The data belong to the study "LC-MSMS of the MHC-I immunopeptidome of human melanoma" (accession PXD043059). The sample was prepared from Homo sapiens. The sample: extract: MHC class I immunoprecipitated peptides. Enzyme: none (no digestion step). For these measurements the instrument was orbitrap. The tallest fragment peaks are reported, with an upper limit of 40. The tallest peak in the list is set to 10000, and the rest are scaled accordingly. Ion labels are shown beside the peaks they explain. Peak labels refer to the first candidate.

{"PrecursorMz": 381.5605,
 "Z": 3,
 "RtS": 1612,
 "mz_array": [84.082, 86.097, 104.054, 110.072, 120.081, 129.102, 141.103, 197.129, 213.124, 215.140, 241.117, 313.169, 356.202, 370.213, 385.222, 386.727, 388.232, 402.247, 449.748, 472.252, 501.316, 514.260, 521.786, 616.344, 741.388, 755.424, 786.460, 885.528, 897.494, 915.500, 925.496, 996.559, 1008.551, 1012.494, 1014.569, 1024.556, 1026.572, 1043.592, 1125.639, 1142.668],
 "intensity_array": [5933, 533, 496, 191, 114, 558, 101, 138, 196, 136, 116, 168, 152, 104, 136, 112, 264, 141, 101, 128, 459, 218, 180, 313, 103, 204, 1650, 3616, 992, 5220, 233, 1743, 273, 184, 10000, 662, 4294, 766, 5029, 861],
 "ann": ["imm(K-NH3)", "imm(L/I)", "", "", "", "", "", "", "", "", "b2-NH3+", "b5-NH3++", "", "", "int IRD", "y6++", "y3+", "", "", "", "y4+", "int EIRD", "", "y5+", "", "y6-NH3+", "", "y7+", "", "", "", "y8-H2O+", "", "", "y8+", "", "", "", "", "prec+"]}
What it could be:
1. KEIRDINRV (confidence 0.99)
Modified residues: none; Chemical formula: C48H87N17O15; Precursor mass error: +2.5 ppm; Bond coverage: 6 of 8; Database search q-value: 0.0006; Protein: Annexin A1 (ANXA1, P04083); Protein's organism: Homo sapiens; Neutral mass: 1141.660 Da; Order not fixed by the main ion series: N7-V9